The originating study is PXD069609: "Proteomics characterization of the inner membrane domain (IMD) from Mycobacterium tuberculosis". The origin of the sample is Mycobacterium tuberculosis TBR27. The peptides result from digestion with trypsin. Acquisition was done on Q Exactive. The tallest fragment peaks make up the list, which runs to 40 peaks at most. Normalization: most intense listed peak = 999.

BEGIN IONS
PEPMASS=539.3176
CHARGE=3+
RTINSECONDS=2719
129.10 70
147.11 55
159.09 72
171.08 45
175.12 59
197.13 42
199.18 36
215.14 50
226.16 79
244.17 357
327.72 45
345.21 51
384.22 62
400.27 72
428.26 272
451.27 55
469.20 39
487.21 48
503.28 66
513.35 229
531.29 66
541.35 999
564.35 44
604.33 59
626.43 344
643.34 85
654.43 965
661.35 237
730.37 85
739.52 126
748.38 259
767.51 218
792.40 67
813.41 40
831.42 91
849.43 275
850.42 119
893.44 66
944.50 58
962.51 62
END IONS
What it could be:
- RASIIILTSGTTGTPK, very strong
Modified residues: none
Molecular formula: C70H126N20O23
Precursor error: +0.3 ppm
Share of listed intensity explained: 89%
Bond coverage: 11 of 15
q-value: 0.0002
Species: Mycobacterium tuberculosis
Ion assignments: 541.35 (b5), 654.43 (b6), 244.17 (y2), 626.43 (a6), 849.43 (y9), 428.26 (b4), 748.38 (y8), 661.35 (y7), 513.35 (a5), 767.51 (b7), 739.52 (a7), 850.42 (y9 iso1), 831.42 (y9-H2O), 730.37 (y8-H2O), 643.34 (y7-H2O), 226.16 (y2-H2O), 400.27 (a4), 129.10 (y1-H2O), 503.28 (y5), 962.51 (y10), 384.22 (y4-H2O), 604.33 (y6), 944.50 (y10-H2O), 147.11 (y1), 345.21 (y3), 215.14 (int. LT), 327.72 (b6++), 197.13 (int. LT-H2O)